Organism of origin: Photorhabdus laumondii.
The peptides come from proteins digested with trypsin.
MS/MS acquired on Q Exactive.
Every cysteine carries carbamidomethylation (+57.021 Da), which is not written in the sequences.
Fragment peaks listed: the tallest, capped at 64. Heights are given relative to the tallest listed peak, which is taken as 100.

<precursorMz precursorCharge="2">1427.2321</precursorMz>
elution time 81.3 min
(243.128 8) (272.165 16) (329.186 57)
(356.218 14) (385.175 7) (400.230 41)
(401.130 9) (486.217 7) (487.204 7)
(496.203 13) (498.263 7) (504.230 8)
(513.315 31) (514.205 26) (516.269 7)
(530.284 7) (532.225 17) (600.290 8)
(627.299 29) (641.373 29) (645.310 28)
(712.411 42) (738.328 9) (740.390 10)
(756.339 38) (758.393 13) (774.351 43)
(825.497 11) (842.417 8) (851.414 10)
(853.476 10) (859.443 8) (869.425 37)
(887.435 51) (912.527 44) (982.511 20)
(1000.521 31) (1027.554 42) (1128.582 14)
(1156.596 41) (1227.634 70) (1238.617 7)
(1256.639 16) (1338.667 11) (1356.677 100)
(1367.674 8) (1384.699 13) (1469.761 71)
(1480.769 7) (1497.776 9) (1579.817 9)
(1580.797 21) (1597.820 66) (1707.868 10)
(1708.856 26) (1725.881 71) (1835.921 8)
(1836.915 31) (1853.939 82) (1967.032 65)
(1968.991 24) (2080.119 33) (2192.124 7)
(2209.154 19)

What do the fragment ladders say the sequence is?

From precursor m/z 1427.2321 and charge 2+, the neutral mass comes to 2852.450 Da.

y series, read from the C-terminus, beginning at water plus a proton (19.018):
y? 400.230: +381.212 = unidentified residues
y? 513.315: +113.085 = L/I
y? 641.373: +128.058 = Q
y? 712.411: +71.038 = A
y? 825.497: +113.086 = L/I
y? 912.527: +87.030 = S
y? 1027.554: +115.027 = D
y? 1156.596: +129.042 = E
y? 1227.634: +71.038 = A
y? 1356.677: +129.043 = E
y? 1469.761: +113.084 = L/I
y? 1597.820: +128.059 = Q
y? 1725.881: +128.061 = Q
y? 1853.939: +128.058 = Q
y? 1967.032: +113.093 = L/I
y? 2080.119: +113.087 = L/I
y? 2209.154: +129.035 = E
From the last y ion to the whole peptide (MH+): 644.30 = unidentified residues

b fragments, read from the N-terminus, starting with one proton (1.007):
b? 532.225: +531.218 = unidentified residues
b? 645.310: +113.085 = L/I
b? 774.351: +129.041 = E
b? 887.435: +113.084 = L/I
b? 1000.521: +113.086 = L/I
b? 1128.582: +128.061 = Q
b? 1256.639: +128.057 = Q
b? 1384.699: +128.060 = Q
b? 1497.776: +113.077 = L/I

Partial sequence: [531.218]LELLQQQLEAEDSLAQL[381.212]. Each L may be isoleucine.

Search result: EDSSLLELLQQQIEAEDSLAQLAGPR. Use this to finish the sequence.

- EDSSL: calculated 531.218, observed 531.218
- AGPR: calculated 381.212, observed 381.212
Its calculated mass is 2852.440 Da, and the precursor gives 2852.450.

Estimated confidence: near certain, 99%
Identified fragments:
- 272.165: internal SLA
- 356.218: internal LLE
- 400.230: y4
- 401.130: b4-H2O
- 498.263: internal LQQQ
- 504.230: a5
- 513.315: y5
- 532.225: b5
- 627.299: b6-H2O
- 641.373: y6
- 645.310: b6
- 712.411: y7
- 756.339: b7-H2O
- 774.351: b7
- 825.497: y8
- 859.443: a8
- 869.425: b8-H2O
- 887.435: b8
- 912.527: y9
- 982.511: b9-H2O
- 1000.521: b9
- 1027.554: y10
- 1128.582: b10
- 1156.596: y11
- 1227.634: y12
- 1238.617: b11-H2O
- 1256.639: b11
- 1338.667: y13-H2O
- 1356.677: y13
- 1367.674: b12-NH3
- 1384.699: b12
- 1469.761: y14
- 1497.776: b13
- 1579.817: y15-H2O
- 1580.797: y15-NH3
- 1597.820: y15
- 1707.868: y16-H2O
- 1708.856: y16-NH3
- 1725.881: y16
- 1835.921: y17-H2O
- 1836.915: y17-NH3
- 1853.939: y17
- 1967.032: y18
- 2080.119: y19
- 2192.124: y20-NH3
- 2209.154: y20